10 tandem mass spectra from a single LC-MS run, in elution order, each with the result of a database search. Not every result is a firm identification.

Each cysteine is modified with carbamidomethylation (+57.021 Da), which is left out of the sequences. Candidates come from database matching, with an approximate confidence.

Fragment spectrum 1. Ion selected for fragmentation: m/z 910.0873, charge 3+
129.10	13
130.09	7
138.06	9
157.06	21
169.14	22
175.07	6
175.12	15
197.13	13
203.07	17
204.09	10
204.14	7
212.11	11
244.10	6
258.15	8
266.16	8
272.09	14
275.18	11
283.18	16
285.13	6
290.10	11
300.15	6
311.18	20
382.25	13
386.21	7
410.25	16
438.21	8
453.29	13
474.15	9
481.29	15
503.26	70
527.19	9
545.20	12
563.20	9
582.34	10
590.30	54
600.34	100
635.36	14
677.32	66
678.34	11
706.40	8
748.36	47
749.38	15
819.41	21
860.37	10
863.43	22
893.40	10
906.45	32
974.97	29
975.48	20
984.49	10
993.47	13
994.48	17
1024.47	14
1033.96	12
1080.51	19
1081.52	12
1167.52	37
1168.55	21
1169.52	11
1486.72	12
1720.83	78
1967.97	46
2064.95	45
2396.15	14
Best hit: GGPVVATAASTAGGTS[Phospho]PVSSSSAASSPSSGR (confidence 55%) or GGPVVATAAS[Phospho]TAGGTSPVSSSSAASSPSSGR (confidence 10%) or GGPVVATAASTAGGT[Phospho]SPVSSSSAASSPSSGR (confidence 10%) or GGPVVATAAST[Phospho]AGGTSPVSSSSAASSPSSGR (confidence 10%) or other (confidence 15%)
Fragment annotation under the best match: 175.12 -> y1, 212.11 -> b3, 283.18 -> a4, 311.18 -> b4, 410.25 -> b5, 453.29 -> a6, 481.29 -> b6, 503.26 -> y5, 582.34 -> b7, 590.30 -> y6, 635.36 -> b8-H2O, 677.32 -> y7, 706.40 -> b9-H2O, 748.36 -> y8, 819.41 -> y9, 906.45 -> y10, 993.47 -> y11, 1080.51 -> y12, 1167.52 -> y13

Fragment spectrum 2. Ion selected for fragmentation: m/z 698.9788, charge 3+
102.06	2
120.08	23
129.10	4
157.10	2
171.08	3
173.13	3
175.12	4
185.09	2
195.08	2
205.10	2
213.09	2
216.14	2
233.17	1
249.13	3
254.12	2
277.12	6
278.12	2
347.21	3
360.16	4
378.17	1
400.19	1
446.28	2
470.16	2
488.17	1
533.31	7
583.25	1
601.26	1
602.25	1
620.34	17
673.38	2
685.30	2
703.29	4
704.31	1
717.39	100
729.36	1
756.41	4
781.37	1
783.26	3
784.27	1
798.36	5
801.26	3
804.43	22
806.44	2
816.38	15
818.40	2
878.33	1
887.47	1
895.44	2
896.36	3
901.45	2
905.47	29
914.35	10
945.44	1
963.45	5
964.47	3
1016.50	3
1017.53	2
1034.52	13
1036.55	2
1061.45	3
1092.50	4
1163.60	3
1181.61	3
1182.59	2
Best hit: SKS[Phospho]DSDTLFETSPSSVATR (confidence 45%) or SKSDS[Phospho]DTLFETSPSSVATR (confidence 30%) or S[Phospho]KSDSDTLFETSPSSVATR (confidence 15%)
From protein: DNA (cytosine-5)-methyltransferase (Dnmt1, Q3UHZ3)
Protein positions: 138-156
Fragment annotation under the best match: 120.08 -> immonium F, 175.12 -> y1, 185.09 -> int. SP, 277.12 -> int. FE, 400.19 -> b4-H3PO4, 533.31 -> y5, 620.34 -> y6, 703.29 -> b7-H3PO4, 717.39 -> y7, 783.26 -> b7-H2O, 801.26 -> b7, 804.43 -> y8, 816.38 -> b8-H3PO4, 905.47 -> y9, 914.35 -> b8, 963.45 -> b9-H3PO4, 1016.50 -> y10-H2O, 1034.52 -> y10

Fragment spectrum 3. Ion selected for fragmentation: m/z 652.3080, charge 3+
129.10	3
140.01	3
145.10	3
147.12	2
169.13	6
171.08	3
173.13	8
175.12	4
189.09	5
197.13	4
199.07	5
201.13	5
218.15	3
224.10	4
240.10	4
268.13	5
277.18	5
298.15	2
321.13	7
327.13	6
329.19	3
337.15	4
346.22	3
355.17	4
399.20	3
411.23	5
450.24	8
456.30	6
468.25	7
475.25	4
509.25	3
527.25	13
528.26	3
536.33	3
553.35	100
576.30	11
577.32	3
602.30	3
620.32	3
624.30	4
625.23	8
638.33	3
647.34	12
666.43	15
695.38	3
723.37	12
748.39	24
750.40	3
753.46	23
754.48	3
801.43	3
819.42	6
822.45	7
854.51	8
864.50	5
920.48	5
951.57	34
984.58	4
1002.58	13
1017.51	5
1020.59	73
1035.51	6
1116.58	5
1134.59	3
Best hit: SLS[Phospho]EQPVVDTATATEQAK (confidence 85%) or S[Phospho]LSEQPVVDTATATEQAK (confidence 15%)
Calculated monoisotopic mass: 1953.8932 Da
Cleavages seen: 13 of 17
From protein: Negative elongation factor E (Nelfe, P19426)
Protein positions: 49-66
Order not fixed by the main ion series: S1-L2, S3-Q5, P6-V7
Fragment annotation under the best match: 129.10 -> y1-H2O, 147.12 -> y1, 173.13 -> a2, 201.13 -> b2, 218.15 -> y2, 329.19 -> y3-NH3, 346.22 -> y3, 399.20 -> b4-H3PO4, 411.23 -> int. PVVD, 475.25 -> y4, 509.25 -> y10-H2O++, 527.25 -> b5-H3PO4, 576.30 -> y5, 624.30 -> b6-H3PO4, 625.23 -> b5, 647.34 -> y6, 723.37 -> b7-H3PO4, 748.39 -> y7, 801.43 -> y8-H2O, 819.42 -> y8, 822.45 -> b8-H3PO4, 920.48 -> y9, 1017.51 -> y10-H2O, 1035.51 -> y10, 1116.58 -> y11-H2O, 1134.59 -> y11

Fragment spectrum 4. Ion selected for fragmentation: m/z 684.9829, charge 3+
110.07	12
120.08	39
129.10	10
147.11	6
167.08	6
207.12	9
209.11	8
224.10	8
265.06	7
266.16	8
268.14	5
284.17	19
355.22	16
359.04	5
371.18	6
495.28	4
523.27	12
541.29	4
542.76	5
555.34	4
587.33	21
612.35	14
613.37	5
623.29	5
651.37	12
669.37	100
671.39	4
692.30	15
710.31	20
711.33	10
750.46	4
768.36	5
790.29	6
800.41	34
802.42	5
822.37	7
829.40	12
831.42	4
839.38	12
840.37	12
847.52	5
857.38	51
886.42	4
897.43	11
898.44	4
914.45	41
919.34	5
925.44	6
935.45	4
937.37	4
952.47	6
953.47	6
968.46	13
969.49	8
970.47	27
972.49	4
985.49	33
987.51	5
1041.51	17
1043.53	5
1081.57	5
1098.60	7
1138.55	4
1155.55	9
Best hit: S[Phospho]PTGPSNSFLANMGGTVAHK (confidence 95%)
Calculated monoisotopic mass: 2051.9136 Da
Cleavages seen: 7 of 19
From protein: Splicing factor 45 (Rbm17, Q8JZX4)
Protein positions: 222-241
Order not fixed by the main ion series: S1-L10, G15-A18
Fragment annotation: 110.07 -> immonium H, 120.08 -> immonium F, 129.10 -> y1-H2O, 147.11 -> y1, 167.08 -> b2-H3PO4, 266.16 -> y2-H2O, 284.17 -> y2, 541.29 -> y11-NH3++, 612.35 -> y6, 651.37 -> y7-H2O, 669.37 -> y7, 710.31 -> b8-H3PO4, 790.29 -> b8-H2O, 800.41 -> y8, 857.38 -> b9-H3PO4, 886.42 -> y18-NH3++, 897.43 -> y9-NH3, 914.45 -> y9, 968.46 -> y10-NH3, 970.47 -> b10-H3PO4, 985.49 -> y10, 1041.51 -> b11-H3PO4, 1155.55 -> b12-H3PO4

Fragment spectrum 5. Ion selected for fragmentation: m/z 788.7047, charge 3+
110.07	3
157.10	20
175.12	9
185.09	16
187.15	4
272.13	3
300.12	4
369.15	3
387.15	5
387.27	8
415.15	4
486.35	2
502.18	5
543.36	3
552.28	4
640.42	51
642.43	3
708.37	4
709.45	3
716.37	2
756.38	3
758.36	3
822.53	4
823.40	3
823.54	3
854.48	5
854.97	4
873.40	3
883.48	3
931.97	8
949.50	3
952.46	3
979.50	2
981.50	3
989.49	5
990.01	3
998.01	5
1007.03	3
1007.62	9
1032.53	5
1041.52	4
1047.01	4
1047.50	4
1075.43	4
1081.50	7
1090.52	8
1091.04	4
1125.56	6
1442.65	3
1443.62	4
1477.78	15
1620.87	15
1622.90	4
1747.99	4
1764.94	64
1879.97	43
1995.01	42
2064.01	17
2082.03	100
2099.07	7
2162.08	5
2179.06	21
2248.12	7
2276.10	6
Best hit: SPSDDGSGGIRDDGQLS[Phospho]PGVLVR (confidence 99%)
Calculated monoisotopic mass: 2363.0754 Da
Cleavages seen: 9 of 22
From protein: Mitogen-activated protein kinase kinase kinase kinase 1 (Map4k1, P70218)
Protein positions: 403-425
Order not fixed by the main ion series: S1-P2, G6-S17, L21-V22
Fragment annotation: 157.10 -> a2, 175.12 -> y1, 185.09 -> b2, 272.13 -> b3, 300.12 -> int. PSD, 369.15 -> b4-H2O, 387.15 -> b4, 387.27 -> y3, 415.15 -> int. PSDD, 486.35 -> y4, 502.18 -> b5, 543.36 -> y5, 640.42 -> y6, 709.45 -> y7-H3PO4, 822.53 -> y8-H3PO4, 854.48 -> y17-H3PO4++, 931.97 -> y18++, 989.49 -> y19++, 998.01 -> y20-H3PO4++, 1007.62 -> y10-H3PO4, 1041.52 -> y21-H3PO4++, 1081.50 -> y21-H2O++, 1090.52 -> y21++, 1620.87 -> y16-H3PO4, 1764.94 -> y18-H3PO4, 1879.97 -> y19-H3PO4, 1995.01 -> y20-H3PO4, 2082.03 -> y21-H3PO4, 2179.06 -> y22-H3PO4

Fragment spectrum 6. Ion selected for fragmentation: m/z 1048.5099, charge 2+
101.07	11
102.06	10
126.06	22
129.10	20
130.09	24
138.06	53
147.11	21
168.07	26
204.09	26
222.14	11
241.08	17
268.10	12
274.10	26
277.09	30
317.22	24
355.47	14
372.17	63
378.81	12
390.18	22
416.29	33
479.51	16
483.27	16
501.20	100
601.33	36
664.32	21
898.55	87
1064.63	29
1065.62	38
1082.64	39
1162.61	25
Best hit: QLM[Oxidation]ELDTS[Phospho]PSPSAQVVGLK (confidence 55%) or QLM[Oxidation]ELDTSPS[Phospho]PSAQVVGLK (confidence 30%) or other (confidence 15%)
Fragment annotation under the best match: 101.07 -> a1, 102.06 -> immonium E, 129.10 -> y1-H2O, 130.09 -> y1-NH3, 147.11 -> y1, 277.09 -> int. M[Oxidation]E, 317.22 -> y3, 372.17 -> b3-NH3, 390.18 -> int. LM[Oxidation]E, 416.29 -> y4, 483.27 -> int. PSAQV, 501.20 -> b4-NH3, 898.55 -> y9, 1064.63 -> y11-H2O, 1065.62 -> y11-NH3, 1082.64 -> y11

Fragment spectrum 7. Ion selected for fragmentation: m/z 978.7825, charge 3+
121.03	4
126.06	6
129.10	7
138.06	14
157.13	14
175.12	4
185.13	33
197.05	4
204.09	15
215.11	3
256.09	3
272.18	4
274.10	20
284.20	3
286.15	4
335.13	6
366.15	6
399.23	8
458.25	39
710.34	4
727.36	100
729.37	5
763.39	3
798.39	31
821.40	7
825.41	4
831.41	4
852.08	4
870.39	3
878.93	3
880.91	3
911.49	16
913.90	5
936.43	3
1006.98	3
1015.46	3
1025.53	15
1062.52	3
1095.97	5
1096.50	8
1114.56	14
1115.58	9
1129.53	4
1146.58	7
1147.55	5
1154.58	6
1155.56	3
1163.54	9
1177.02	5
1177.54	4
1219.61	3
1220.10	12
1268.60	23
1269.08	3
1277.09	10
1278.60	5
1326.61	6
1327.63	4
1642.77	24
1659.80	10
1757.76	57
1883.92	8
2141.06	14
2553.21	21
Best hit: IAVDLS[Phospho]DQEEETAGKNENLAPGDWPR (confidence 95%)
Calculated monoisotopic mass: 2933.3080 Da
Cleavages seen: 14 of 25
From protein: tRNA (guanine(26)-N(2))-dimethyltransferase (Trmt1, Q3TX08)
Protein positions: 116-141
Order not fixed by the main ion series: I1-A2, L5-Q8, E10-K15, P21-D23
Fragment annotation: 157.13 -> a2, 175.12 -> y1, 185.13 -> b2, 215.11 -> int. VD, 272.18 -> y2, 284.20 -> b3, 399.23 -> b4, 458.25 -> y3, 710.34 -> y6-NH3, 727.36 -> y6, 798.39 -> y7, 911.49 -> y8, 1006.98 -> y18++, 1025.53 -> y9, 1062.52 -> y19-NH3++, 1095.97 -> b20-NH3++, 1154.58 -> y10, 1268.60 -> y11, 1277.09 -> y23-H3PO4++, 1326.61 -> y24-H3PO4++, 1883.92 -> y17, 2553.21 -> y23-H3PO4

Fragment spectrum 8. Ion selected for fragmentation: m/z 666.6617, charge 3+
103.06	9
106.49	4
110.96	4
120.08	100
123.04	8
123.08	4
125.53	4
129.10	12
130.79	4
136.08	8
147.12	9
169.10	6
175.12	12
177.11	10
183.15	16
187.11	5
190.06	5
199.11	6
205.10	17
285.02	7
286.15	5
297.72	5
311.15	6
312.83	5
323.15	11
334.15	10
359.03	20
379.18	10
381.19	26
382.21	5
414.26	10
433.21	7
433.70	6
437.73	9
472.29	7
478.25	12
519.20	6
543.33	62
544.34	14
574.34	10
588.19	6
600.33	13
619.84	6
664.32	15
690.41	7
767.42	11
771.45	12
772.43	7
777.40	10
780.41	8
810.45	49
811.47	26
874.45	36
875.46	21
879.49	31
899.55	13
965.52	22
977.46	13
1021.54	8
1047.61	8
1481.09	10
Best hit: ERPTS[Phospho]LNVFPLADGM[Oxidation]VR (confidence 60%) or ERPT[Phospho]SLNVFPLADGM[Oxidation]VR (confidence 30%)
From protein: C-Jun-amino-terminal kinase-interacting protein 3 (Mapk8ip3, Q9ESN9)
Protein positions: 204-220
Fragment annotation under the best match: 120.08 -> immonium F, 175.12 -> y1, 286.15 -> b2, 437.73 -> y8++, 478.25 -> y4, 664.32 -> y6, 777.40 -> y7, 780.41 -> b7-H3PO4, 874.45 -> y8, 879.49 -> b8-H3PO4, 977.46 -> b8, 1021.54 -> y9

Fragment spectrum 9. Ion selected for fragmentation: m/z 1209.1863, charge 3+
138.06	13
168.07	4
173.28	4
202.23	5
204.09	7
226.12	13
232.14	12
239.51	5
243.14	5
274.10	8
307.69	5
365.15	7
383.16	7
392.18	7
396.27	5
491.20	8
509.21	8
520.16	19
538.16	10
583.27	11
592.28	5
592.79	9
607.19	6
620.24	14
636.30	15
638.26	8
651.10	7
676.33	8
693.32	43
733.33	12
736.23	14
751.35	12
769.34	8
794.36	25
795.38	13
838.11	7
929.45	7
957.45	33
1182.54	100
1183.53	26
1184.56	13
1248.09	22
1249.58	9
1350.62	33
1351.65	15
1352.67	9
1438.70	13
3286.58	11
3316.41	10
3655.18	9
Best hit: QTS[Phospho]TGSELCSPGPGSGSFLEESPAPQYTGPFCGR (confidence 25%) or QT[Phospho]STGSELCSPGPGSGSFLEESPAPQYTGPFCGR (confidence 15%) or QTSTGSELCS[Phospho]PGPGSGSFLEESPAPQYTGPFCGR (confidence 5%) or QTST[Phospho]GSELCSPGPGSGSFLEESPAPQYTGPFCGR (confidence 5%) or other (confidence 50%)
Fragment annotation under the best match: 232.14 -> y2, 392.18 -> y3, 538.16 -> b5-NH3, 583.27 -> y10-NH3++, 636.30 -> y5, 693.32 -> y6, 794.36 -> y7, 957.45 -> y8, 1182.54 -> y10, 1248.09 -> y24++, 1350.62 -> y12

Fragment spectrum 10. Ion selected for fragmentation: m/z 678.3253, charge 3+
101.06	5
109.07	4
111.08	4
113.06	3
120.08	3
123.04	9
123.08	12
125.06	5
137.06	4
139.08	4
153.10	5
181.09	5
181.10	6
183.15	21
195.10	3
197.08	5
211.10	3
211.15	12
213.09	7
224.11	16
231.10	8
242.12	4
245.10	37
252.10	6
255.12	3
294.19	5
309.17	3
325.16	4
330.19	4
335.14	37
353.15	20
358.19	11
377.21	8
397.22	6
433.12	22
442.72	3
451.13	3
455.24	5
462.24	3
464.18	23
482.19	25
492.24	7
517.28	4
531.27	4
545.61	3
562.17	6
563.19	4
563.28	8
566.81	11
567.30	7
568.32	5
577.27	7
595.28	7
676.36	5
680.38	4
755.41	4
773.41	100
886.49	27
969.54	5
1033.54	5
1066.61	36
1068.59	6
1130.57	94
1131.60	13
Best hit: [Gln->pyro-Glu]-QS[Phospho]ATEIPLPM[Oxidation]LPLADTEK (confidence 95%)
Calculated monoisotopic mass: 2031.9476 Da
Cleavages seen: 9 of 17
From protein: Septin-1 (Septin1, P42209)
Protein positions: 313-330
Order not fixed by the main ion series: Q1-T4, E5-L8, T16-K18
Fragment annotation: 183.15 -> int. IP-CO, 211.15 -> int. IP, 245.10 -> int. PM[Oxidation], 252.10 -> b3-H3PO4, 353.15 -> b4-H3PO4, 377.21 -> y3, 397.22 -> int. PLAD, 433.12 -> b4-H2O, 451.13 -> b4, 482.19 -> b5-H3PO4, 492.24 -> y4, 517.28 -> y9++, 562.17 -> b5-H2O, 563.28 -> y5, 568.32 -> int. PLPM[Oxidation]L, 595.28 -> b6-H3PO4, 676.36 -> y6, 755.41 -> y7-H2O, 773.41 -> y7, 886.49 -> y8, 969.54 -> y9-CH4SO, 1033.54 -> y9, 1130.57 -> y10

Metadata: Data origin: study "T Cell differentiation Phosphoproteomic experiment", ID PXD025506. Taxon: Mus musculus. The sample: strain: D10.G4.1 T cell line; material: CD4+ T cells; time: 10 min; medium: RPMI 1640 with 10% fetal bovine serum and IL-2; extract: Fe-NTA phosphopeptide enrichment of tryptic digest. Proteolytic enzyme: trypsin. Run on Q Exactive HF.